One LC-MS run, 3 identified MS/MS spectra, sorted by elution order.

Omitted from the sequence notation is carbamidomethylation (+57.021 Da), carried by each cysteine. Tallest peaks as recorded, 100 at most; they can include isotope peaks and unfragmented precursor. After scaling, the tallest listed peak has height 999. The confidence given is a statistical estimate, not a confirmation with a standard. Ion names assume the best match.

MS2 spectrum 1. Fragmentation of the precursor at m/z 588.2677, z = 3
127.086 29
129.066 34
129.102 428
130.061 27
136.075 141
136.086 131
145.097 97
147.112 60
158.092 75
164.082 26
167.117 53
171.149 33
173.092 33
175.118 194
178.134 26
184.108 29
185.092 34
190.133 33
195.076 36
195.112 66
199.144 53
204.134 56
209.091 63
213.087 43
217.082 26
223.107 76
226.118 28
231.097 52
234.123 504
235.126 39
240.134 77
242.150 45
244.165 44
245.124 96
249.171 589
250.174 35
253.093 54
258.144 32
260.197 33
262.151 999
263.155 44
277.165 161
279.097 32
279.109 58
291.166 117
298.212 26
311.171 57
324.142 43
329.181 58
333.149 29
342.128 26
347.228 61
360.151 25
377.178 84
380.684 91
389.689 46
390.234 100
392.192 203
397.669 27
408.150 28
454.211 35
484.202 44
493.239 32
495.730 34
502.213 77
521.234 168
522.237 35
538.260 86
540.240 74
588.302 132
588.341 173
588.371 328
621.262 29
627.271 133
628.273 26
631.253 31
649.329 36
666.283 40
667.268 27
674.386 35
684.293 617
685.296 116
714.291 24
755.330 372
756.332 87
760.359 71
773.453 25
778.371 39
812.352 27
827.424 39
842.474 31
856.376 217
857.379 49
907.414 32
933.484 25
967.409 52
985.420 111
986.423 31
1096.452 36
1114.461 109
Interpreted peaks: y1 +R = 175.118; y2 +S = 262.151; y3 +D = 377.178; y4 +Y = 540.240; y5 +S = 627.271; y6 +G = 684.293; y7 +A = 755.330; y8 +T = 856.376; y9 +E = 985.420; y10 +E = 1114.461; y14++ = 812.352; b2 +[Delta:H(2)C(2)]-LH = 277.165; b3 +D = 392.192; b4 +E = 521.234; b5 +K = 649.329; b6 +E = 778.371; b6++ = 389.689; b7 +E = 907.414; b7++ = 454.211; y1-NH3 = 158.092; y2-NH3 = 245.124; y3-NH3 = 360.151; y6-H2O = 666.283; y6-NH3 = 667.268; y9-H2O = 967.409; y10-H2O = 1096.452; b6-H2O = 760.359; b6-H2O++ = 380.684; b8-H2O++ = 495.730; a2 = 249.171; a4 = 493.239; int AG = 129.066; int TA-CO = 145.097; int TA = 173.092; int ET-H2O = 213.087; int ET = 231.097; int EK-H2O = 240.134; int HD = 253.093; int EK = 258.144; int YD = 279.097; int DEKE = 502.213; Imm-Y = 136.075; a2 13C = 250.174; y2 13C = 263.155; b4 13C = 522.237; y5 13C = 628.273; y6 13C = 685.296; y7 13C = 756.332; y8 13C = 857.379; y9 13C = 986.423
Putative peptide: [Delta:H(2)C(2)]-LHDEKEETAGSYDSR
Estimated probability: 90%

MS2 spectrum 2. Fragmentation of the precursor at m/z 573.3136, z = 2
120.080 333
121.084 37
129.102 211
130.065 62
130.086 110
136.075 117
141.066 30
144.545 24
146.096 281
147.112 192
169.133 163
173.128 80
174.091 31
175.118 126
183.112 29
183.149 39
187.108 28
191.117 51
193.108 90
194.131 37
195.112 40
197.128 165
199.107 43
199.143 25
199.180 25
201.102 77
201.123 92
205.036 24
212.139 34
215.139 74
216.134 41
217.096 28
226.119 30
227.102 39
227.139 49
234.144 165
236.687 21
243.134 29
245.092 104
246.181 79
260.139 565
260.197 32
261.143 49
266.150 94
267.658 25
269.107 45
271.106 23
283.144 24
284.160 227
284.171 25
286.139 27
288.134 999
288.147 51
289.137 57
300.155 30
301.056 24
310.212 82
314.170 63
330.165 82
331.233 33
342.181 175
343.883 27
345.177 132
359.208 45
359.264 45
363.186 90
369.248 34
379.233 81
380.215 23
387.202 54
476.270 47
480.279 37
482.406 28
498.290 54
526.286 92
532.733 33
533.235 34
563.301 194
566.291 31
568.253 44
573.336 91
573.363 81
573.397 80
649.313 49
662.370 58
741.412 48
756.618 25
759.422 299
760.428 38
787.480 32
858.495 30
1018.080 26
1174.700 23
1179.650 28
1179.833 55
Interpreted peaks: y1 +K = 147.112; y2 +S = 234.144; y3 +E = 363.186; y4 +L = 476.270; y5 +S = 563.301; y6 +V = 662.370; y7 +P = 759.422; y7++ = 380.215; y8 +V = 858.495; b1 +[Delta:H(2)C(2)]-F = 174.091; b2 +N = 288.134; b3 +V = 387.202; y1-H2O = 129.102; y1-NH3 = 130.086; y2-H2O = 216.134; y3-H2O = 345.177; y7-H2O = 741.412; b2-NH3 = 271.106; b5-NH3 = 566.291; a1 = 146.096; a2 = 260.139; a3 = 359.208; int VP-CO = 169.133; int SL-CO = 173.128; int SL-H2O = 183.112; int VS = 187.108; int VP = 197.128; int SL = 201.123; int LE-CO = 215.139; int LE = 243.134; int PVS-H2O = 266.150; int PVS = 284.160; int SLE = 330.165; int PVSLE = 526.286; Imm-F = 120.080; Imm-F 13C = 121.084; a2 13C = 261.143; b2 13C = 289.137; y7 13C = 760.428
Putative peptide: [Delta:H(2)C(2)]-FNVPVSLESK
Estimated probability: 85%

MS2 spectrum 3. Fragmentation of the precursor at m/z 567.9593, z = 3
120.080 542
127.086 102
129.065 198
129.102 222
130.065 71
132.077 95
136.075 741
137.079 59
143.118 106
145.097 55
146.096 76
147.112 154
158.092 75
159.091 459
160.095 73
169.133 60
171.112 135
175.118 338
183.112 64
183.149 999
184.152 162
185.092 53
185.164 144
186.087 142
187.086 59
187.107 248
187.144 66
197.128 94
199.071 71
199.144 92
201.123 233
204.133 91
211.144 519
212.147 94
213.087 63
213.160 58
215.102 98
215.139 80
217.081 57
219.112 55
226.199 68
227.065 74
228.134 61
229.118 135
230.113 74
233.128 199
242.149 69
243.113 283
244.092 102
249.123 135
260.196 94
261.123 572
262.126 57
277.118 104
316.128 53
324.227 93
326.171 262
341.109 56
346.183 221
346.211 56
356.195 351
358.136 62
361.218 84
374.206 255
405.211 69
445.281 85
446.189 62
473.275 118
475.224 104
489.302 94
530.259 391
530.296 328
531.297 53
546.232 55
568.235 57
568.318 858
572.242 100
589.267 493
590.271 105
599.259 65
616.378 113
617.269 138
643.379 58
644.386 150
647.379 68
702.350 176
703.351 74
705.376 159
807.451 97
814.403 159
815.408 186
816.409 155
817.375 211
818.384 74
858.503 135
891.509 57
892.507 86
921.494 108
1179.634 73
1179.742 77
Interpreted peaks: y1 +R = 175.118; y3 +GN = 346.183; y4 +E = 475.224; y5 +N = 589.267; y6 +L = 702.350; y7 +D = 817.375; b2 +[Delta:H(2)C(2)]-FS = 261.123; b3 +L = 374.206; b4 +V = 473.275; b5 +G = 530.296; b6 +I = 643.379; y1-NH3 = 158.092; y5-NH3 = 572.242; b2-H2O = 243.113; b3-H2O = 356.195; a1 = 146.096; a2 = 233.128; a3 = 346.211; a4 = 445.281; int GIG = 228.134; int GGQD = 358.136; Imm-F = 120.080; b2 13C = 262.126; b5 13C = 531.297; y5 13C = 590.271; y6 13C = 703.351; y7 13C = 818.384
Putative peptide: [Delta:H(2)C(2)]-FSLVGIGGQDLNEGNR
Estimated probability: 85%

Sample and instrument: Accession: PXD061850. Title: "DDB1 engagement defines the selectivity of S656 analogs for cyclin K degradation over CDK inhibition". This one is from Homo sapiens. The study characterises S656, a molecular glue degrader that drives CRL4-dependent degradation of cyclin K, found in a phenotypic screen of primary acute myeloid leukemia specimens. Whole-proteome mass spectrometry compared OCI-AML5 cells treated for 5 hours with 8 µM S656 or DMSO vehicle in biological triplicate. The sample: strain: OCI-AML5; material: cells. The protein sample was treated with trypsin for digestion. Tandem mass spectra were obtained on Q Exactive HF by means of HCD fragmentation.